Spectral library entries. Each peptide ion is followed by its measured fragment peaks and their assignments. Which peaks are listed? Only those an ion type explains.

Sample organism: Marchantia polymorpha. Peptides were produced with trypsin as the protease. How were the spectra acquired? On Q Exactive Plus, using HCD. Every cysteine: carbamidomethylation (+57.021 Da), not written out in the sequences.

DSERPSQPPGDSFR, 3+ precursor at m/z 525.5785
101.071 12 immonium Q
175.071 18 a2
175.119 12 y1
203.066 10 b2
339.663 31 y6++
367.160 6 internal-PPGD
388.190 84 y7++
391.673 7 b7-H2O++
400.680 6 b7++
409.219 20 y3
488.211 11 b4
581.268 21 y5
654.283 10 b6-H2O
672.294 11 b6
678.320 100 y6
686.832 8 y12++
772.356 26 a7
775.373 44 y7
800.352 63 b7
Est. probability: 99%

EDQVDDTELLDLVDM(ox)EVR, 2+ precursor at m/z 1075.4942
101.071 43 immonium Q
175.118 29 y1
227.065 14 b2-H2O
244.092 19 internal-DQ
274.186 18 y2
355.124 81 b3-H2O
373.133 82 b3
454.189 16 b4-H2O
472.202 18 b4
550.264 26 y4
601.290 14 y5-CH4SO
665.290 55 y5
764.354 34 y6
785.290 13 b7-H2O
803.298 15 b7
877.443 40 y7
914.326 14 b8-H2O
992.467 100 y8
1105.550 75 y9
1154.630 19 y10-CH4SO
1218.634 67 y10
1347.674 35 y11
1448.716 25 y12
1563.753 19 y13
1614.788 22 y14-CH4SO
1678.775 49 y14
Est. probability: 99%

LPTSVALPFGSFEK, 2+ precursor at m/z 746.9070
120.081 9 immonium F
129.102 5 y1-H2O
147.112 10 y1
171.112 9 internal-VA
183.149 21 a2
199.107 16 internal-PT
211.143 20 b2
258.144 5 y2-H2O
268.128 9 internal-PTS-H2O
286.139 9 internal-PTS
312.191 9 b3
381.212 11 b4-H2O
385.207 10 internal-PTSV
399.222 8 b4
456.244 11 internal-PTSVA
470.298 10 a5
480.280 12 b5-H2O
498.290 5 b5
541.332 5 a6
551.313 8 b6-H2O
567.276 10 y5
569.327 16 b6
665.286 6 internal-PFGSFE
682.406 5 b7
690.363 23 y13++
793.389 7 y7-H2O
811.396 100 y7
924.479 31 y8
995.516 55 y9
1094.586 16 y10
1181.615 27 y11
1282.667 23 y12
Est. probability: 99%

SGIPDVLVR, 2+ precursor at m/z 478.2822
145.060 4 b2
175.118 8 y1
185.092 4 internal-PD-CO
213.086 11 internal-PD
230.149 3 a3
258.143 6 b3
274.187 3 y2
312.155 5 internal-PDV
340.707 2 y6-H2O++
349.713 66 y6++
387.271 8 y3
425.238 2 internal-IPDV
486.339 29 y4
601.366 22 y5
680.405 1 y6-H2O
681.390 3 y6-NH3
698.418 100 y6
Est. probability: 99%

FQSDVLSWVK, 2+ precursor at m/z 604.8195
101.071 2 immonium Q
120.081 100 immonium F
129.102 4 y1-H2O
130.086 4 y1-NH3
147.113 8 y1
159.091 3 immonium W
246.181 5 y2
248.138 3 a2
259.107 15 b2-NH3
274.118 3 internal-SW
276.134 25 b2
302.134 5 internal-SDV
363.166 3 b3
415.219 4 internal-SDVL
519.292 16 y4
522.279 8 y9-H2O++
632.375 12 y5
731.444 8 y6
846.470 8 y7
933.502 52 y8
1061.556 3 y9
Est. probability: 99%

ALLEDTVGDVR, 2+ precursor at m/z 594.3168
102.055 8 immonium E
157.133 100 a2
175.118 12 y1
185.128 93 b2
199.180 9 internal-LL-CO
215.138 20 internal-LE-CO
227.174 7 internal-LL
243.133 29 internal-LE
274.186 71 y2
298.212 19 b3
358.157 11 internal-LED
446.235 24 y4
545.302 19 y5
646.353 29 y6
761.376 75 y7
872.408 11 y8-H2O
890.419 81 y8
1003.502 57 y9
Est. probability: 99%